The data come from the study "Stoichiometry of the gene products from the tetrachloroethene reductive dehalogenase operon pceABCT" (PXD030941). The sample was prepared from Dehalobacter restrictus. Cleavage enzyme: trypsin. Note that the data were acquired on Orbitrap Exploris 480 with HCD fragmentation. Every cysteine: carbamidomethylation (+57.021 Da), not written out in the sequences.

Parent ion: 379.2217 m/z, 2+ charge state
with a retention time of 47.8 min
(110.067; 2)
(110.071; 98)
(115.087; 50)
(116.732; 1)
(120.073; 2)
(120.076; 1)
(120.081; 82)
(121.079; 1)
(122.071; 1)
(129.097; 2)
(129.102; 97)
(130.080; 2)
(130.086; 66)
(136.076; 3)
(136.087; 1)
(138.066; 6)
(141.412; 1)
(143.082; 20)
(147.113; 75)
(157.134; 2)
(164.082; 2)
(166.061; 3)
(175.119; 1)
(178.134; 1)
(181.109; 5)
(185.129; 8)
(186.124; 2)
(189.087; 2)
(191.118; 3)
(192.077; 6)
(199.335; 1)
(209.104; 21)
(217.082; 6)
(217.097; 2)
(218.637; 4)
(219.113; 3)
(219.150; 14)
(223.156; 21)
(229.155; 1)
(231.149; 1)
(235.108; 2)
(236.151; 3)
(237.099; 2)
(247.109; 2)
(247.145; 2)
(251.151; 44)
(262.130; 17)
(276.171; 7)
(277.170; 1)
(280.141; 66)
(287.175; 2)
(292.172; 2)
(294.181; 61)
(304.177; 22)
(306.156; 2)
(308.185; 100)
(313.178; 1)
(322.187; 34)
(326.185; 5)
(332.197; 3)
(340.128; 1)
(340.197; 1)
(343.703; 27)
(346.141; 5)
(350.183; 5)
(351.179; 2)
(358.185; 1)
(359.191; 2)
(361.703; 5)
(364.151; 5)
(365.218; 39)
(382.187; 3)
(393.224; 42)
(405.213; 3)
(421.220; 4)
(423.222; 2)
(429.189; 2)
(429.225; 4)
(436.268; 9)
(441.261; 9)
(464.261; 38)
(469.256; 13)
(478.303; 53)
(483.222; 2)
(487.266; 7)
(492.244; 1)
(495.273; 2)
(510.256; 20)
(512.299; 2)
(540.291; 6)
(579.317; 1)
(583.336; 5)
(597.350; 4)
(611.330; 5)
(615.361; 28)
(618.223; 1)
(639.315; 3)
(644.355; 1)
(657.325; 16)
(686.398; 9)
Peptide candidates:
#1 AAHLAFK (prob. 99%)
Chemical formula: C36H56N10O8; Theoretical neutral mass: 756.4283 Da; Error: +0.8 ppm; Intensity explained: 83%; Protein: Elongation factor G (GQ588_08695, A0A857DHC2); Termini: one end was not made by the enzyme
Peak labels: 110.071: immonium H, 115.087: a2, 120.081: immonium F, 129.102: y1-H2O, 130.086: y1-NH3, 143.082: b2, 147.113: y1, 157.134: internal-LA-CO, 181.109: internal-AH-CO, 185.129: internal-LA, 191.118: internal-AF-CO, 209.104: internal-AH, 219.113: internal-AF, 223.156: internal-HL-CO, 251.151: internal-HL, 262.130: b3-H2O, 276.171: y2-H2O, 280.141: b3, 294.181: y2, 308.185: y5 2+, 322.187: internal-AHL, 332.197: internal-LAF, 343.703: y6 2+, 365.218: y3, 393.224: b4, 436.268: a5, 464.261: b5, 469.256: internal-HLAF, 478.303: y4, 583.336: a6, 611.330: b6, 615.361: y5, 686.398: y6